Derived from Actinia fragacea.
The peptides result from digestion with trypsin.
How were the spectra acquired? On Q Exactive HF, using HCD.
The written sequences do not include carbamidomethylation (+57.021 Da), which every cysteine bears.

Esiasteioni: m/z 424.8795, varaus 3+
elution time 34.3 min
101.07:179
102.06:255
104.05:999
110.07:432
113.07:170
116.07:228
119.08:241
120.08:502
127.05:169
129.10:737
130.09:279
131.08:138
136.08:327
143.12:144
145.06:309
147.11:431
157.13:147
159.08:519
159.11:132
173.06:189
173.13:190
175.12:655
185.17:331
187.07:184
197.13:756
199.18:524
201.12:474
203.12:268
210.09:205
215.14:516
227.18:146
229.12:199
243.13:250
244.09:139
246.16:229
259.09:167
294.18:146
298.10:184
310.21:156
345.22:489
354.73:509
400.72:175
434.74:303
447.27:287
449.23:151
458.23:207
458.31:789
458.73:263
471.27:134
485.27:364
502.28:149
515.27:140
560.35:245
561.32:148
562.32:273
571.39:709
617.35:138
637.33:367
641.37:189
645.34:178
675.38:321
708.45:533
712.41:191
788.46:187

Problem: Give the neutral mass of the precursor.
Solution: That works out to 1271.617 Da: (m/z − 1.00728) × 3.

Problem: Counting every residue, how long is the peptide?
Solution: Peptide length = 11 residues.

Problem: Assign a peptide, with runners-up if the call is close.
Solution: DGMTCHLLVAR (prob. 0.99)

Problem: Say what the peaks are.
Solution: 104.05 = Imm-M, 110.07 = Imm-H, 145.06 = a2, 173.06 = b2, 175.12 = y1, 246.16 = y2, 345.22 = y3, 354.73 = y6 2+, 434.74 = y7 2+, 458.31 = y4, 485.27 = y8 2+, 571.39 = y5, 708.45 = y6

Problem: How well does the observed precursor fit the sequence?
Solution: The calculated m/z comes out at 424.8778, for an error of +4.1 ppm.